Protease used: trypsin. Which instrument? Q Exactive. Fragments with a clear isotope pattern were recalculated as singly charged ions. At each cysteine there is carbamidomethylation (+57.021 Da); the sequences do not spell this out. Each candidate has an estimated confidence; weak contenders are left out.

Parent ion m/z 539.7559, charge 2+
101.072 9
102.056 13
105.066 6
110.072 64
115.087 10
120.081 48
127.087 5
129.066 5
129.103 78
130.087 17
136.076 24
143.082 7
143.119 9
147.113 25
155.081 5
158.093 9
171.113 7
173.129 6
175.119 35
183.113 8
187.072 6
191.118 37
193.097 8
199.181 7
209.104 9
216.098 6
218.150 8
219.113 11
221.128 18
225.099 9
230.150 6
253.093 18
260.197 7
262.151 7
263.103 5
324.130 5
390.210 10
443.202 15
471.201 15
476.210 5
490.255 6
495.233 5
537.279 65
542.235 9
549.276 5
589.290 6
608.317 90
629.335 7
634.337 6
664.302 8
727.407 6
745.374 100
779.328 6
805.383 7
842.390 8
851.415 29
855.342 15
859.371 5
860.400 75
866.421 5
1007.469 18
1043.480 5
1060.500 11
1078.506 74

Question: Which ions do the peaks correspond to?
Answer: 175.119 -> y1 +R, 262.151 -> y2 +S, 390.210 -> y3 +Q, 537.279 -> y4 +F, 608.317 -> y5 +A, 745.374 -> y6 +H, 860.400 -> y7 +D, 1007.469 -> y8 +F, 219.113 -> b2 +AF, 471.201 -> b4 +DH, 542.235 -> b5 +A, 158.093 -> y1-NH3, 842.390 -> y7-H2O, 495.233 -> y8-H2O 2+, 191.118 -> a2, 443.202 -> a4, 1078.506 -> p, 209.104 -> int HA, 216.098 -> int QS, 225.099 -> int DH-CO, 253.093 -> int DH, 263.103 -> int FD, 324.130 -> int DHA, 101.072 -> Imm-Q, 110.072 -> Imm-H, 120.081 -> Imm-F

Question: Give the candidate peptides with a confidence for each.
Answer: AFDHAFQSR
Conf.: near certain, 99%

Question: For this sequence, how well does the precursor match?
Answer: m/z calculated: 539.7569. Resulting error: -1.8 ppm.

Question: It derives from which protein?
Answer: Fatty acyl CoA synthetase 3 (Tb09.160.2810, Q38FB8), residues 394 to 402; number of other genes with the same peptide: 1.

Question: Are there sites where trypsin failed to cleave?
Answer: Zero.